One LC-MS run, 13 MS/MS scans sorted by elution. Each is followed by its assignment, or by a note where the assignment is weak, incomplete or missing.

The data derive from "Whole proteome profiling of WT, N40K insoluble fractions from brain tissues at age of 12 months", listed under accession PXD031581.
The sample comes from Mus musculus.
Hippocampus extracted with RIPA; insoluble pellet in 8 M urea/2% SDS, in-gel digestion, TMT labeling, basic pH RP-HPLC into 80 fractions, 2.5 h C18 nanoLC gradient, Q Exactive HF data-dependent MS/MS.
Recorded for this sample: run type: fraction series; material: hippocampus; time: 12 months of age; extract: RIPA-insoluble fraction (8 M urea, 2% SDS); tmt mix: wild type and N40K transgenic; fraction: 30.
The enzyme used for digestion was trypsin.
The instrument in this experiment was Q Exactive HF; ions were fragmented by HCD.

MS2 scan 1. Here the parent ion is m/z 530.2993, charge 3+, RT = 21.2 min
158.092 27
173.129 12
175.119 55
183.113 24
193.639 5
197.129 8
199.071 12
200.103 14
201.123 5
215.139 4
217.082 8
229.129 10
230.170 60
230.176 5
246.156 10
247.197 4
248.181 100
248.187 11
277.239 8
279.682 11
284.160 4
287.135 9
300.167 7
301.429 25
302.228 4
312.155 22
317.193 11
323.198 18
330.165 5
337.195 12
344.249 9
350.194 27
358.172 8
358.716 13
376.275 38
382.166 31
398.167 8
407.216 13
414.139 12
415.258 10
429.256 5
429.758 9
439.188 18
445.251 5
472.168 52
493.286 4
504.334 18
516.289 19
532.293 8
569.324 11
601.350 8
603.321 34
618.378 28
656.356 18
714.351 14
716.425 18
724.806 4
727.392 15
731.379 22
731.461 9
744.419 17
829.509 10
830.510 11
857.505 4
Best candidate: [+229.1629]-RAESALQSAQAAR as its M+1 isotope (99%)
Molecular formula: C62[13C]4H115N22[15N]O22
Calculated monoisotopic mass: 1586.8692 Da
Species: Mus musculus
Residues the ladder does not order: A2-S4
Matched peaks:
ion	m/z
y1	175.12
y2	246.16
y3	317.19
y4	445.25
y5	516.29
y6	603.32
y7	731.38
b1++	193.64
b4++	337.20
b5	744.42
b6	857.51
b6++	429.26
b7++	493.29
y1-NH3	158.09
y2-NH3	229.13
y3-NH3	300.17
y7-NH3	714.35
b3-NH3	569.32
b4-NH3	656.36
b5-NH3	727.39
a5	716.43
a6	829.51
int(QSA)	287.14
int(SAQA)	358.17
whole tag	230.17
b6++ 13C	429.76
a6 13C	830.51

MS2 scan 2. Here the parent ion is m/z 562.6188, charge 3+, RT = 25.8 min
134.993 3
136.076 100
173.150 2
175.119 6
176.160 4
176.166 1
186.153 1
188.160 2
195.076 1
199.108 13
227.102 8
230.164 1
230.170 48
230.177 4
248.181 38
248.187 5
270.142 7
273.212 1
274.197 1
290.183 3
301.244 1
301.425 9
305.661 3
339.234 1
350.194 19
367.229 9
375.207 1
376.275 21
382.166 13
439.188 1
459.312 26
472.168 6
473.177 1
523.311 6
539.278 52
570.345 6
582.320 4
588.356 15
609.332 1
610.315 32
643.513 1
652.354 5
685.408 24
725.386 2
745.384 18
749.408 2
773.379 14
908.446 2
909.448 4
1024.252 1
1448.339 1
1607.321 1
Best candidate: [+229.1629]-HGDAYYPEM[+15.9949]K[+229.1629] as its M+1 isotope (99%)
Molecular formula: C70[13C]8H115N15[15N]2O22S
Calculated monoisotopic mass: 1683.8332 Da
Species: Mus musculus
Residues the ladder does not order: G2-D3
Matched peaks:
ion	m/z
y1	376.28
y2	523.31
y3	652.35
y4	749.41
y4++	375.21
b1	367.23
b3	539.28
b3++	270.14
b4	610.32
b4++	305.66
b5	773.38
y2-CH4SO	459.31
y3-CH4SO	588.36
y4-CH4SO	685.41
a1	339.23
a4	582.32
a5	745.38
int(PE-CO)	199.11
int(PE)	227.10
immonium Y	136.08
whole tag	230.17

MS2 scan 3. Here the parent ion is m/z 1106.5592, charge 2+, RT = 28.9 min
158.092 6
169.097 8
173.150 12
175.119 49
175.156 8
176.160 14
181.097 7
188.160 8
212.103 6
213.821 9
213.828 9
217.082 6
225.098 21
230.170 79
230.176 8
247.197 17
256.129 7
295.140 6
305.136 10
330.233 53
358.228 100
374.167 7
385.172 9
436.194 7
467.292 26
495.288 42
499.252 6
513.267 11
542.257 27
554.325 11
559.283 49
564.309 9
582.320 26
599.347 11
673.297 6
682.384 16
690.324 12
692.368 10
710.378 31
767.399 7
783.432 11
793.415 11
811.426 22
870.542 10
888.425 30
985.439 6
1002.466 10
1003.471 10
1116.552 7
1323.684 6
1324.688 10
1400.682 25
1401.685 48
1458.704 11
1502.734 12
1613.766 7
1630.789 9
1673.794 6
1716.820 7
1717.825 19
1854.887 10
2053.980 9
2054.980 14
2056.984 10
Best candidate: [+229.1629]-QHSQTPSTLNPTMPASER as its M+1 isotope (99%)
Molecular formula: C89[13C]4H152N27[15N]O32S
Calculated monoisotopic mass: 2210.0953 Da
Species: Mus musculus
Residues the ladder does not order: P6-L9, P11-T12, P14-E17
Matched peaks:
ion	m/z
y1	175.12
y5	559.28
y6	690.32
y8	888.43
y9	1002.47
y13	1400.68
y16	1716.82
b1	358.23
b2	495.29
b3	582.32
b4	710.38
b5	811.43
b10	1323.68
y1-NH3	158.09
y3-NH3	374.17
y5-NH3	542.26
y6-NH3	673.30
y9-NH3	985.44
b3-H2O	564.31
b4-H2O	692.37
b5-H2O	793.42
a1	330.23
a2	467.29
a3	554.33
a4	682.38
a5	783.43
int(PA)	169.10
int(NP)	212.10
int(SE)	217.08
int(HS)	225.10
int(PAS)	256.13
int(PASE)	385.17
int(PSTLN)	513.27
whole tag	230.17
y9 13C	1003.47
b10 13C	1324.69
y13 13C	1401.69
y16 13C	1717.83

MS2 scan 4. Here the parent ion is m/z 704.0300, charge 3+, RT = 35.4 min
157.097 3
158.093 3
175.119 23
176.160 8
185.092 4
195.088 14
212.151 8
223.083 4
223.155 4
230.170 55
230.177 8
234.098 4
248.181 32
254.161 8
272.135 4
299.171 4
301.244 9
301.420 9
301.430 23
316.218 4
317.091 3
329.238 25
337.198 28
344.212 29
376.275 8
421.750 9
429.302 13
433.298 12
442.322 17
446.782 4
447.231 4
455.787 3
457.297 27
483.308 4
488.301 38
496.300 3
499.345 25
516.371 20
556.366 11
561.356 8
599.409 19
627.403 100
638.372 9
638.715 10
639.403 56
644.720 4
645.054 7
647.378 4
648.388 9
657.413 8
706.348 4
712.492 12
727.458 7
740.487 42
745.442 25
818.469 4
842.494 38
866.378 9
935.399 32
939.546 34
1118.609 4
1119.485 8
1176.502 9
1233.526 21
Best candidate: [+229.1629]-VLGQLHGGPSS[-18.0106]C[+57.0215]SATGTNR (85%); alternatively other (15%)
Molecular formula: C84[13C]4H145N28[15N]O29S
Calculated monoisotopic mass: 2109.0588 Da
Species: Achromobacter lyticus
Residues the ladder does not order: P9-S10, S13-T15, G16-N18
Matched peaks:
ion	m/z
y1	175.12
y4	447.23
y7	706.35
y8	866.38
y9	935.40
y11	1119.49
y12	1176.50
y13	1233.53
b1	329.24
b2	442.32
b3	499.35
b4	627.40
b5	740.49
b8++	496.30
y1-NH3	158.09
y2-NH3	272.14
a1	301.24
a4	599.41
a5	712.49
int(LGQ)	299.17
int(SS[-18.0106]C[+57.0215])	317.09
whole tag	230.17

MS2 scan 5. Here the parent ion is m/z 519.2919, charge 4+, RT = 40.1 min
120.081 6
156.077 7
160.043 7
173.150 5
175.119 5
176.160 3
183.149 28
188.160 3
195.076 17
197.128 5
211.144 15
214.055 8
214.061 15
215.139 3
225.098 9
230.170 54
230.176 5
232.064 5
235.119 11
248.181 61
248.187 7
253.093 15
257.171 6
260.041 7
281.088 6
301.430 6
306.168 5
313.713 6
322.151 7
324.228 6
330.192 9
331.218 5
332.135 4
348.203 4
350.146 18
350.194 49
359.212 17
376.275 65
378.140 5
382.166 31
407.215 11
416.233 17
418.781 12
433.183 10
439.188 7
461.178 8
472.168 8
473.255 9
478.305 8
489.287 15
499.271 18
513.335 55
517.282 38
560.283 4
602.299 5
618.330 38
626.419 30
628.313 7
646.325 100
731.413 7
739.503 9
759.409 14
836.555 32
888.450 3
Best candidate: [+229.1629]-EGTEIEPDHPILHK[+229.1629] as its M+1 isotope (99%)
Molecular formula: C87[13C]8H151N21[15N]2O28
Calculated monoisotopic mass: 2072.1308 Da
Species: Mus musculus
Residues the ladder does not order: P7-H9
Matched peaks:
ion	m/z
y1	376.28
y2	513.34
y2++	257.17
y3	626.42
y3++	313.71
y4	739.50
y5	836.56
y5++	418.78
b1	359.21
b2	416.23
b3	517.28
b4	646.33
b5	759.41
b6	888.45
b3-H2O	499.27
b4-H2O	628.31
a1	331.22
a3	489.29
a4	618.33
a5	731.41
int(PI-CO)	183.15
int(PI)	211.14
int(DH-CO)	225.10
int(HP)	235.12
int(DH)	253.09
int(PIL)	324.23
int(HPI)	348.20
int(PDH)	350.15
int(PDHPI)	560.28
whole tag	230.17

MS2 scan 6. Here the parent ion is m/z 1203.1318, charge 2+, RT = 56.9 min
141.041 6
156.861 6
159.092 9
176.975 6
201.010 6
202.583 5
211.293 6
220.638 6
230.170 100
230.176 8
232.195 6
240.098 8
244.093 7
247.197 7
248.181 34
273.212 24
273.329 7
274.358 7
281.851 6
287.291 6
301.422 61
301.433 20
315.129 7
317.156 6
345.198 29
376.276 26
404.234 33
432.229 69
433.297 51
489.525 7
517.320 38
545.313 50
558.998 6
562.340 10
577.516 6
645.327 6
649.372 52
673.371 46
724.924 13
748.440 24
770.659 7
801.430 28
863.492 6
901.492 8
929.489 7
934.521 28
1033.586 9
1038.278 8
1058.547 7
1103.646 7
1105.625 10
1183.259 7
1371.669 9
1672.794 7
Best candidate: [+229.1629]-DSIQQQQNEAVWVSEGK[+229.1629] as its M+1 isotope (99%)
Molecular formula: C98[13C]8H168N26[15N]2O35
Calculated monoisotopic mass: 2403.2436 Da
Species: Mus musculus
Residues the ladder does not order: Q7-A10
Matched peaks:
ion	m/z
y1	376.28
y2	433.30
y3	562.34
y4	649.37
y5	748.44
y6	934.52
y7	1033.59
b1	345.20
b2	432.23
b3	545.31
b4	673.37
b5	801.43
b6	929.49
b10	1371.67
a2	404.23
a3	517.32
a6	901.49
int(NE)	244.09
int(NEA)	315.13
immonium W	159.09
whole tag	230.17

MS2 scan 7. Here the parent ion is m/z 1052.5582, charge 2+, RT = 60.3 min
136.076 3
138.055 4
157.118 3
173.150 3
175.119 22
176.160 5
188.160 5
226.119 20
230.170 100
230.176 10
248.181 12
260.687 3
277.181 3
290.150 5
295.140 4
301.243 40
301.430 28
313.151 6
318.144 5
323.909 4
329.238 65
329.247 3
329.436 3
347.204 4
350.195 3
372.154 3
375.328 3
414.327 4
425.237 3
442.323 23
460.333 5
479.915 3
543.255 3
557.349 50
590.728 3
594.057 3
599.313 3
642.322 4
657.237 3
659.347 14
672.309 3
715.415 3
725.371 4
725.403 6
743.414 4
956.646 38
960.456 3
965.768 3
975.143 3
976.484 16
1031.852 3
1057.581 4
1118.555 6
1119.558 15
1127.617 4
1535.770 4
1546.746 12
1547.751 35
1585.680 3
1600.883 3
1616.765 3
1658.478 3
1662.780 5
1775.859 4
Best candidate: [+229.1629]-VLDGELEAAPGYPQSTAR as its M+1 isotope (99%)
Molecular formula: C89[13C]4H148N23[15N]O31
Calculated monoisotopic mass: 2102.0847 Da
Species: Mus musculus
Residues the ladder does not order: G4-E5, L6-E7, P10-Y12, P13-S15, T16-A17
Matched peaks:
ion	m/z
y1	175.12
y3	347.20
y6	659.35
y9	976.48
y11	1118.56
y15	1546.75
b1	329.24
b2	442.32
b3	557.35
b5	743.41
b9	1127.62
y6-NH3	642.32
b5-H2O	725.40
a1	301.24
a2	414.33
a5	715.42
int(PQ)	226.12
int(PQS-H2O)	295.14
int(PQS)	313.15
int(PGY)	318.14
int(PGYPQ)	543.26
immonium Y	136.08
whole tag	230.17
y11 13C	1119.56
y15 13C	1547.75

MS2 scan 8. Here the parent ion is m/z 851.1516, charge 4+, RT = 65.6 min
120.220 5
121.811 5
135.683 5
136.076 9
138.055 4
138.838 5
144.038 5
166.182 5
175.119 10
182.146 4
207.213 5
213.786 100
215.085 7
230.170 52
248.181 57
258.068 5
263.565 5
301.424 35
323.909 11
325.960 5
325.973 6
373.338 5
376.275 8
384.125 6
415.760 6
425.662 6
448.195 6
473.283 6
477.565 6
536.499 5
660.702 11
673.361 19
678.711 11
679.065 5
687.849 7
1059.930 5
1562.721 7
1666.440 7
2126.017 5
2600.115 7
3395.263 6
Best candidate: [+229.1629]-K[+229.1629]QDDADQDMMMAGM[+15.9949]ASQAAQEAELNAR as its M+1 isotope (45%); alternatively other (55%)
Matched peaks:
ion	m/z
y1	175.12
y4	473.28
y6	673.36
y15	1562.72
b3++	415.76
b8++	687.85
whole tag	230.17

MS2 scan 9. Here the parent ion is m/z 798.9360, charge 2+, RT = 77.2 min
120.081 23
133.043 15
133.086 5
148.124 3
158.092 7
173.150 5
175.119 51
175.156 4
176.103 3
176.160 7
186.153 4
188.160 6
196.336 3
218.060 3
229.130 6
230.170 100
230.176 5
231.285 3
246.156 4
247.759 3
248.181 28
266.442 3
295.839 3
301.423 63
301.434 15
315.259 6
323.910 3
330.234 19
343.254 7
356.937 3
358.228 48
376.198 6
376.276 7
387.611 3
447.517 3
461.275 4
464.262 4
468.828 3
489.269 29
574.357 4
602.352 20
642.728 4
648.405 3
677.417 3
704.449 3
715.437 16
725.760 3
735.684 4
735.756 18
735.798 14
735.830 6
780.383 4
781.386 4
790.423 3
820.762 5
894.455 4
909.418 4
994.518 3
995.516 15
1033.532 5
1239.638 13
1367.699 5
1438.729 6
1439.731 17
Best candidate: [+229.1629]-QMILTGC[+57.0215]VAFAR as its M+1 isotope (99%)
Molecular formula: C67[13C]4H119N18[15N]O18S2
Calculated monoisotopic mass: 1594.8526 Da
Species: Mus musculus
Residues the ladder does not order: G6-C7, A9-F10
Matched peaks:
ion	m/z
y1	175.12
y2	246.16
y4	464.26
y7	780.38
y9	994.52
b1	358.23
b2	489.27
b3	602.35
b4	715.44
b7	1033.53
y1-NH3	158.09
y2-NH3	229.13
y3-NH3	376.20
a1	330.23
a2	461.28
a3	574.36
immonium F	120.08
immonium C(cam)	133.04
whole tag	230.17
y7 13C	781.39
y9 13C	995.52

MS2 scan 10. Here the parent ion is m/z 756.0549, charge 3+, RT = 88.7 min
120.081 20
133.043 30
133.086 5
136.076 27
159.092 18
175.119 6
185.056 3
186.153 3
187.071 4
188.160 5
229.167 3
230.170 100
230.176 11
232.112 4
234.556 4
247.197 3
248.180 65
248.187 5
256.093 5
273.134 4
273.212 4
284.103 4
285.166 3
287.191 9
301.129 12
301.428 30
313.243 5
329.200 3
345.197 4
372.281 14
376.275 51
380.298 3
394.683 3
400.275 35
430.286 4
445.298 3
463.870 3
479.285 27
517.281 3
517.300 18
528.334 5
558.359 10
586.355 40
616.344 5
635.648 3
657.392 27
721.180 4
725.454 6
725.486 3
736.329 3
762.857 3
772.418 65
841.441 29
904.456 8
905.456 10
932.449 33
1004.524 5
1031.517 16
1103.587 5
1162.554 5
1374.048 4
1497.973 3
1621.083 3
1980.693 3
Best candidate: [+229.1629]-DLAENC[+57.0215]VSNTPIDSSGK[+229.1629] as its M+1 isotope (30%); alternatively other (70%)
Matched peaks:
ion	m/z
y1	376.28
y8++	517.28
y15++	904.46
b1	345.20
b5	772.42
b6	932.45
b7	1031.52
a2	430.29

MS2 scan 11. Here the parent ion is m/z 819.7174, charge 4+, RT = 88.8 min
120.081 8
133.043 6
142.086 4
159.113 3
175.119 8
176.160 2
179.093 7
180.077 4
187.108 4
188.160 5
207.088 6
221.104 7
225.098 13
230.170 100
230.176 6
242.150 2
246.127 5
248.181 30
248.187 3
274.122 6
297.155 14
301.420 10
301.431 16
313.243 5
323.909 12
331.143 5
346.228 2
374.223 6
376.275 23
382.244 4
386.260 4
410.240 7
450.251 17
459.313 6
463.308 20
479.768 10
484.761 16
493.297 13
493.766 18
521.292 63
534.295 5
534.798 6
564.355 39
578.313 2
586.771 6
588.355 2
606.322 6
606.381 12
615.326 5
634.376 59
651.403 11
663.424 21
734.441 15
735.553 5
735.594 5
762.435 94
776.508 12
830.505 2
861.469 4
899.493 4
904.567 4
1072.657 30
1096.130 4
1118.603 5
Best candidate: [+229.1629]-GSFIQHSVSGLC[+57.0215]LETK[+229.1629]PAQLVTSK[+229.1629] as its M+1 isotope (99%)
Molecular formula: C137[13C]12H247N34[15N]3O42S
Calculated monoisotopic mass: 3273.8364 Da
Species: Mus musculus
Residues the ladder does not order: G1-S2, V8-G10, L11-L13, E14-K16, P17-A18
Matched peaks:
ion	m/z
y1	376.28
y2	463.31
y3	564.36
y4	663.42
y5	776.51
y6	904.57
y8	1072.66
y11++	830.51
b2	374.22
b3	521.29
b4	634.38
b5	762.44
b6	899.49
b6++	450.25
b7++	493.77
b10++	615.33
b7-H2O++	484.76
b8-H2O++	534.30
b10-H2O++	606.32
a2	346.23
a3	493.30
a4	606.38
a5	734.44
int(SV-CO)	159.11
int(SV)	187.11
int(HS-H2O)	207.09
int(HS)	225.10
int(IQ)	242.15
int(LC[+57.0215]-CO)	246.13
int(LC[+57.0215])	274.12
int(PAQ)	297.16
int(GLC[+57.0215])	331.14
int(PAQL)	410.24
int(TK[+229.1629])	459.31
int(ETK[+229.1629])	588.36
immonium F	120.08
immonium C(cam)	133.04
whole tag	230.17
b8-H2O++ 13C	534.80

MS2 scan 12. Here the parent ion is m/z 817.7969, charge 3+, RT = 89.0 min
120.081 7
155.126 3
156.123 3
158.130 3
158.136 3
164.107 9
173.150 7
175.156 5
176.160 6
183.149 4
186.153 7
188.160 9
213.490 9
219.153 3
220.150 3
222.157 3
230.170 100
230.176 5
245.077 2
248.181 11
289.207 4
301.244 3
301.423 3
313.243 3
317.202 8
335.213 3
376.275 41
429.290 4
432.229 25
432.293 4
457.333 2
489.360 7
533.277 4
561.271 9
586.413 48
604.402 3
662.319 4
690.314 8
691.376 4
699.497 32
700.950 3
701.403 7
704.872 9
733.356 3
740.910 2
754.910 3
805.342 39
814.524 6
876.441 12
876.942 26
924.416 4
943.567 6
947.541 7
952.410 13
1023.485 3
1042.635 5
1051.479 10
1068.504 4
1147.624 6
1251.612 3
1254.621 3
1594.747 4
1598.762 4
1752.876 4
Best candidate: [+229.1629]-SDEEDFVK[+229.1629]VEDLPLK[+229.1629] as its M+1 isotope (99%)
Molecular formula: C102[13C]12H183N20[15N]3O35
Calculated monoisotopic mass: 2449.3561 Da
Species: Mus musculus
Residues the ladder does not order: none
Matched peaks:
ion	m/z
y1	376.28
y2	489.36
y3	586.41
y4	699.50
y5	814.52
y6	943.57
y7	1042.64
b1	317.20
b2	432.23
b3	561.27
b4	690.31
b5	805.34
b6	952.41
b7	1051.48
b8++	704.87
b11++	876.44
a1	289.21
a3	533.28
a4	662.32
a6	924.42
a7	1023.49
int(DE)	245.08
int(VK[+229.1629])	457.33
int(FVK[+229.1629])	604.40
int(K[+229.1629]VED)	701.40
immonium F	120.08
whole tag	230.17
b11++ 13C	876.94

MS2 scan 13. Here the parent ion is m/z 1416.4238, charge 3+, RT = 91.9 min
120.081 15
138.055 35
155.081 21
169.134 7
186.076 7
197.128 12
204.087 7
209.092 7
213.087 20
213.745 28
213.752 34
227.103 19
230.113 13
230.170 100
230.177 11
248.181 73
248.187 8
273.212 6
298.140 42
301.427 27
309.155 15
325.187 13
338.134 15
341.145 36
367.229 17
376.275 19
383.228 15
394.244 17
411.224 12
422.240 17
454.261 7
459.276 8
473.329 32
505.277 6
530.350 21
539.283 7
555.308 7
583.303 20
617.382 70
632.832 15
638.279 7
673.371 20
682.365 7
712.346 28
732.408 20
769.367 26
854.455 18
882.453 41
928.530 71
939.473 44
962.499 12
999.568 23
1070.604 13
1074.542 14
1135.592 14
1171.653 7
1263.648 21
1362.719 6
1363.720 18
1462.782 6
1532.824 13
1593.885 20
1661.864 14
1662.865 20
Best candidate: [+229.1629]-HSEEGLGPVQVVAEIPDQPEALQPGPGITAAPVDSGPK[+229.1629] as its M+2 isotope (85%); alternatively [+229.1629]-HSEEGLGPVQ[+0.9840]VVAEIPDQPEALQPGPGITAAPVDSGPK[+229.1629] as its M+1 isotope (10%)
Molecular formula: C182[13C]8H304N46[15N]2O61
Calculated monoisotopic mass: 4244.2371 Da
Species: Mus musculus
Residues the ladder does not order: P8-V9, V12-A13, I15-I28, P32-V33
Matched peaks (first sequence):
ion	m/z
y1	376.28
y2	473.33
y3	530.35
y4	617.38
y5	732.41
y7	928.53
y8	999.57
y9	1070.60
y10	1171.65
b1	367.23
b2	454.26
b3	583.30
b4	712.35
b5	769.37
b6	882.45
b7	939.47
b9	1135.59
b10	1263.65
b11	1362.72
b13	1532.82
b14	1661.86
a3	555.31
a6	854.46
int(PEA)	298.14
int(PGPG)	309.16
int(PVQ)	325.19
int(PDQ)	341.15
int(AEIP)	411.22
int(PGPGI)	422.24
int(PEALQ)	539.28
int(PDQPEA)	638.28
whole tag	230.17
b11 13C	1363.72
b14 13C	1662.87